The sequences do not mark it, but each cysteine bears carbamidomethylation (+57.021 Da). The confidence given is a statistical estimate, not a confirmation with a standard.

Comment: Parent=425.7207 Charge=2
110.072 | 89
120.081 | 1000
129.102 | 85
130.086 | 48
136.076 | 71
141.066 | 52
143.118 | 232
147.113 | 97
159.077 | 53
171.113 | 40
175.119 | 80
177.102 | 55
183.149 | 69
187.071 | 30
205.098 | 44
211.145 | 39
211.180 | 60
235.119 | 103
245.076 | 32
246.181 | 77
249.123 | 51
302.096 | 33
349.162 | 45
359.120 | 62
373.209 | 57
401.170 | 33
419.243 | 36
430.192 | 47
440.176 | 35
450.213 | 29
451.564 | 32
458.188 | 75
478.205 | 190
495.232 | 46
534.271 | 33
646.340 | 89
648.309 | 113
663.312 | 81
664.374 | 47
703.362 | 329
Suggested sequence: FGGDEVVK - highly likely
Mods: none
Formula: C38H59N9O13
Calculated mass: 849.4232 Da
Error: +4.2 ppm
Cleavages seen: 4 of 7
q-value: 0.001
Protein match: Malate dehydrogenase, mitochondrial (MDH1, P17505)
Location: 226-233
Organism: Saccharomyces cerevisiae
Termini: one end was not made by the enzyme
Residues whose order the peaks leave open: G3-V6
Matched peaks: 120.081 (Imm-F); 703.362 (y7); 147.113 (y1); 646.340 (y6); 129.102 (y1-H2O); 246.181 (y2); 359.120 (int GGDE); 177.102 (a2); 130.086 (y1-NH3); 205.098 (b2); 302.096 (int GDE); 401.170 (int GDEV); 245.076 (int DE)

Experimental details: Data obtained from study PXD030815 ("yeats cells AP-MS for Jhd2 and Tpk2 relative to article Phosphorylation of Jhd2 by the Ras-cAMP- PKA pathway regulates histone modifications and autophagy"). organism=Saccharomyces cerevisiae. Yeast grown in YPD to OD600 1.0; bead-beater lysis; anti-FLAG or IgG bead pull-down of tagged bait; on-bead reduction, alkylation, trypsin digestion; C18 desalting; nanoLC (PepMap C18, 70 min gradient) on Q Exactive HF, DDA; Proteome Discoverer search with phosphosites. The sample: material: affinity-purified protein complexes from cell lysate; medium: YPD rich medium; time: grown to OD600 1.0; extract: anti-FLAG or IgG bead affinity purification, on-bead trypsin digest. The digesting enzyme was trypsin. Acquired on Q Exactive HF with HCD.